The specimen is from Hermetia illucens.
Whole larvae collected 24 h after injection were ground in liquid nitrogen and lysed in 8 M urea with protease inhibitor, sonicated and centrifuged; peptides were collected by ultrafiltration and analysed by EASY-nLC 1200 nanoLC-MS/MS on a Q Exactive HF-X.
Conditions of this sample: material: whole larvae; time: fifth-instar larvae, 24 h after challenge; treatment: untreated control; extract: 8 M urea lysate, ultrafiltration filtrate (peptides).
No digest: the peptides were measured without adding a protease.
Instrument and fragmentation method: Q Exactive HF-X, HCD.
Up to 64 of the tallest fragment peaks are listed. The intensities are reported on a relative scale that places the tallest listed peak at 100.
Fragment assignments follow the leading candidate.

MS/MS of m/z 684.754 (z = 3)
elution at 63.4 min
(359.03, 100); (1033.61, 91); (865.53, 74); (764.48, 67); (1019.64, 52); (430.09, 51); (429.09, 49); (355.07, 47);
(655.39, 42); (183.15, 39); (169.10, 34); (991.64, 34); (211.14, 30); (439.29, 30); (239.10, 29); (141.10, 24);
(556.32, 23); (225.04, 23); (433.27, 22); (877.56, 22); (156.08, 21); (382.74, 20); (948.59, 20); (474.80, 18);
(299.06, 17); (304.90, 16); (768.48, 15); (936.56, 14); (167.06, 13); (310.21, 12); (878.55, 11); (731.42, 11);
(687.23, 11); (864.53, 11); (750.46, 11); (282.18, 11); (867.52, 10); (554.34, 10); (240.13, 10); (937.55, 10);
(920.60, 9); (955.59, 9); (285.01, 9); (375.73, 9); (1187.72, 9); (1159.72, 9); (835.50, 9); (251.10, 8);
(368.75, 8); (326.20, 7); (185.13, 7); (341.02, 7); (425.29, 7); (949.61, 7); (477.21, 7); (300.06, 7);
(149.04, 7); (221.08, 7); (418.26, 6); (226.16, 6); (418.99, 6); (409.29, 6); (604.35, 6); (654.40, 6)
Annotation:
- y(6), 556.32
- y(7), 655.39
- y(8), 768.48
- y(9), 865.53
- y(9)++, 433.27
- y(10), 936.56
- y(11), 1033.61
- b(2), 185.13
- b(6), 554.34
- b(7)++, 326.20
- b(8), 764.48
- b(8)++, 382.74
- b(9), 877.56
- b(9)++, 439.29
- b(10), 948.59
- b(10)++, 474.80
- b(11), 1019.64
- b(13), 1187.72
- y(2)-H2O, 169.10
- y(3)-H2O, 240.13
- a(10), 920.60
- a(11), 991.64
- a(13), 1159.72
- int(PL-CO), 183.15
- int(PL), 211.14
- int(APL), 282.18
- int(PIV), 310.21
Proposed peptides:
#1 LAARAAPLLAAPAPIVAARAAP [high]
Share of listed intensity explained: 55%
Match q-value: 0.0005
Neutral mass: 2051.240 Da